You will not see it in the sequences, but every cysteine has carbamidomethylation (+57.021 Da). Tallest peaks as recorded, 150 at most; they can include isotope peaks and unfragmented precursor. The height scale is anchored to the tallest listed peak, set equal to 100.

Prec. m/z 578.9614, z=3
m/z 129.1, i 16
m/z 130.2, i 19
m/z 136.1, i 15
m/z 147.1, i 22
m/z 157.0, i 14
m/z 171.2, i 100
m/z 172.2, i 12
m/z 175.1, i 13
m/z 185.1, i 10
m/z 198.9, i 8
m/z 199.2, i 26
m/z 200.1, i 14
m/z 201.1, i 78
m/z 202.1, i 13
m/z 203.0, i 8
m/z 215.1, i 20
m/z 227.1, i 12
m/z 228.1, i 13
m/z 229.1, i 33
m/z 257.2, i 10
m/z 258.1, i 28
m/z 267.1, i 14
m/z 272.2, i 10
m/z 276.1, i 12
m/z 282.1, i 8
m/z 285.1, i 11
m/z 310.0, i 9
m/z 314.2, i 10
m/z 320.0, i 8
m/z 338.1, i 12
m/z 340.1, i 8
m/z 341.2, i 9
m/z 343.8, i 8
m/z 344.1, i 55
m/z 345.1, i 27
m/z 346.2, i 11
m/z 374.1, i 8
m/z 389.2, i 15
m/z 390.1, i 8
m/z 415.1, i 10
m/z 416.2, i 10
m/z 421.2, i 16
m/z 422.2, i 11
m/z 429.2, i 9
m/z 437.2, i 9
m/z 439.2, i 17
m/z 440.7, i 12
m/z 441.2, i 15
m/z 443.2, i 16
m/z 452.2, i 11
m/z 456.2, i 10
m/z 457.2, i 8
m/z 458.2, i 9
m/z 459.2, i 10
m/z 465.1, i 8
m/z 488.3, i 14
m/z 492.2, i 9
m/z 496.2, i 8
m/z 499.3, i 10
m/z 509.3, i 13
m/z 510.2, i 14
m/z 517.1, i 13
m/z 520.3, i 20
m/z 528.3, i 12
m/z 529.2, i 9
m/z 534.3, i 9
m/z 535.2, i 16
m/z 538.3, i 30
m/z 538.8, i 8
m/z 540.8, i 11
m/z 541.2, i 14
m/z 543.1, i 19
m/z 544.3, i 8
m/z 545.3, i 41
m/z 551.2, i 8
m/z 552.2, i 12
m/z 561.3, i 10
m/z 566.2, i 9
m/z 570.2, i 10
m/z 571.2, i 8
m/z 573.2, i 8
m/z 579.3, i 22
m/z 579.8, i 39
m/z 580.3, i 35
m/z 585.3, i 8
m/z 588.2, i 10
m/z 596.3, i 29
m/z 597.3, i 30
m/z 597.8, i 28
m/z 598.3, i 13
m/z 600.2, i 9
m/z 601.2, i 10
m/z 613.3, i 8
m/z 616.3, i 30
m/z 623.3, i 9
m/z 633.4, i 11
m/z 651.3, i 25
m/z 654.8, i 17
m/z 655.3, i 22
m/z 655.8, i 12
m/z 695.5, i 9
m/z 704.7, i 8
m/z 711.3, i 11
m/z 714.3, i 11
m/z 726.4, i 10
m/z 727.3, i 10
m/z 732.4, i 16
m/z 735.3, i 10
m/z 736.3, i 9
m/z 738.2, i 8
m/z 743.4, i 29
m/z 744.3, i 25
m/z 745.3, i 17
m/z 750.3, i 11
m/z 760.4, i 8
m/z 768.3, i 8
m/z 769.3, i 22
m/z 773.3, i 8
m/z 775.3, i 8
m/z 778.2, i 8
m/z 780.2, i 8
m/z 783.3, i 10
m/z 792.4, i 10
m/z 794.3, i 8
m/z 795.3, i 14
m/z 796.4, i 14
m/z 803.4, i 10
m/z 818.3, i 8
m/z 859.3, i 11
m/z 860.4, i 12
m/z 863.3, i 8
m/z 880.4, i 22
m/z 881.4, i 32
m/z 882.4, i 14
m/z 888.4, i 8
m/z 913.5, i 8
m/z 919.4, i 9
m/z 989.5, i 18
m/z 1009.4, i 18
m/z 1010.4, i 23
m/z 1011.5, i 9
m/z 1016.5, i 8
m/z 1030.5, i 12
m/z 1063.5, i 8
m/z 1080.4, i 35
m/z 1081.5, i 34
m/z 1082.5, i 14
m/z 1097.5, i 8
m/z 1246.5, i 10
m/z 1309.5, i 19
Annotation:
  147.1 y1 +K
  422.2 y3 +FQ
  509.3 y4 +S
  596.3 y5 +S
  743.4 y6 +F
  880.4 y7 +H
  440.7 y7^2+
  1009.4 y8 +E
  1080.4 y9 +A
  540.8 y9^2+
  597.3 y10^2+ +L
  654.8 y11^2+ +D
  711.3 y12^2+ +I
  199.2 b2 +VV
  314.2 b3 +D
  726.4 b7
  129.1 y1-18
  257.2 y2-18
  258.1 y2-17
  1063.5 y9-17
  171.2 a2
  573.2 prec-18^3+
Putative IDs:
- VVDIDLAEHFSSFQK, probability 99%
Mods: none
Monoisotopic mass: 1733.8625 Da
Matched intensity: 21%
Backbone bonds with an ion: 12 of 14
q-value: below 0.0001
From protein: Serine/threonine protein kinase (Tery_1814, Q114K3)
Position in protein: 237-251
Taxon: Trichodesmium erythraeum
Residues the ladder does not order: F13-Q14

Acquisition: Sampled organism(s): Trichodesmium erythraeum IMS101. Experimental condition: strain: IMS101. enzyme=trypsin. The data come from Orbitrap Fusion. Fragment m/z values are accurate only to about 0.5.